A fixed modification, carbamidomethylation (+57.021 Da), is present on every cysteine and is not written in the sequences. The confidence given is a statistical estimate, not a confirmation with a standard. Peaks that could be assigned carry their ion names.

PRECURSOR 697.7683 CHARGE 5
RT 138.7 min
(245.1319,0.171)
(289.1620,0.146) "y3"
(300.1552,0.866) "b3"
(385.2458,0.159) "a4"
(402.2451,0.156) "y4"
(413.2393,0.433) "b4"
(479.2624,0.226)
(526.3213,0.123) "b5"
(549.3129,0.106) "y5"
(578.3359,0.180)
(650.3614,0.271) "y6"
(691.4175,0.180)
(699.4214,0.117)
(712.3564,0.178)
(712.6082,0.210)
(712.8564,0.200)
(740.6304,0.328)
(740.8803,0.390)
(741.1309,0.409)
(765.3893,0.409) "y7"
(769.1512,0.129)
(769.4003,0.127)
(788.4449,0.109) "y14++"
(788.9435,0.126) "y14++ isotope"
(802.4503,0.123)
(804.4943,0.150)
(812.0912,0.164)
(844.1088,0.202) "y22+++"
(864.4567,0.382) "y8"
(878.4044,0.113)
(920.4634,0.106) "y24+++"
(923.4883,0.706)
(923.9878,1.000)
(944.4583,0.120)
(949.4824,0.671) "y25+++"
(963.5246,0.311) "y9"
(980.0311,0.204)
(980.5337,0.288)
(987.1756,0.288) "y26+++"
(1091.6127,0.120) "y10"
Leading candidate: ADLLIISDNPHQMDAFKLEEIKVVDTFLGGR
ID confidence: 99%
Next best: none
Modified residues: none; Elemental formula: C156H250N40O48S; Calculated monoisotopic mass: 3483.8072 Da; Measured neutral mass: 3483.805 Da; Order not fixed by the main ion series: A1-L3, D8-N9, P10-K17, L18-I21, G29-R31

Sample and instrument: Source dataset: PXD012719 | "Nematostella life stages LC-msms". The sample was sourced from Nematostella vectensis. Peptides were produced with trypsin as the protease. The spectra come from Q Exactive, and fragmentation was by HCD.